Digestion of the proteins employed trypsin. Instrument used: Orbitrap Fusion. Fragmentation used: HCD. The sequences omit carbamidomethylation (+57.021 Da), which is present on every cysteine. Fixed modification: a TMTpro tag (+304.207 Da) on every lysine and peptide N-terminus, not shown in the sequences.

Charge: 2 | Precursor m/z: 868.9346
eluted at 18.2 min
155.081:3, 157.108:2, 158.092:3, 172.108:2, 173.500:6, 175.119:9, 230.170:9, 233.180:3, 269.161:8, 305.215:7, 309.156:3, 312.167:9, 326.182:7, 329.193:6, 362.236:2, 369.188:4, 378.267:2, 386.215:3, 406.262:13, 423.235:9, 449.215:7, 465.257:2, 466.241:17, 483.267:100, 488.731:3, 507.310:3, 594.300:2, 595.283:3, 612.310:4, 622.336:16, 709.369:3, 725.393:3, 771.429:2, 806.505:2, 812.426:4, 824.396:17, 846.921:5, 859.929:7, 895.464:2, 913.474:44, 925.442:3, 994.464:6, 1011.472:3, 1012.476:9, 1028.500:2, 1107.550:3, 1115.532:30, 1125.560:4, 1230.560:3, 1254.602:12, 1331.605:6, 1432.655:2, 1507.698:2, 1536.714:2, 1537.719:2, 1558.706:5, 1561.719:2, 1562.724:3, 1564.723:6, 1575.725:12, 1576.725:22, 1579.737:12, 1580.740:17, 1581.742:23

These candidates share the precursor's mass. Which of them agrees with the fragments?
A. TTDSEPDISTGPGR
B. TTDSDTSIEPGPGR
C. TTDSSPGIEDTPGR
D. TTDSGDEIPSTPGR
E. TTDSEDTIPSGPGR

(B)
Count the b and y ions that match: 12 for A, 21 for B, 11 for C, 11 for D and 12 for E.

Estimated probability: 99%
Annotated peaks:
  155.081 int. PG
  157.108 y1-H2O
  158.092 y1-NH3
  175.119 y1
  305.215 tag ion
  309.156 int. PGPG
  312.167 y3-NH3
  329.193 y3
  369.188 y4-NH3
  378.267 a1
  386.215 y4
  406.262 b1
  466.241 y5-NH3
  483.267 y5
  507.310 b2
  594.300 y6-H2O
  595.283 y6-NH3
  612.310 y6
  622.336 b3
  709.369 b4
  725.393 y7
  812.426 y8
  824.396 b5
  859.929 p-H2O²⁺
  895.464 y9-H2O
  913.474 y9
  925.442 b6
  994.464 b7-H2O
  1011.472 y10-NH3
  1012.476 b7
  1028.500 y10
  1107.550 b8-H2O
  1115.532 y11
  1125.560 b8
  1230.560 y12
  1254.602 b9
  1331.605 y13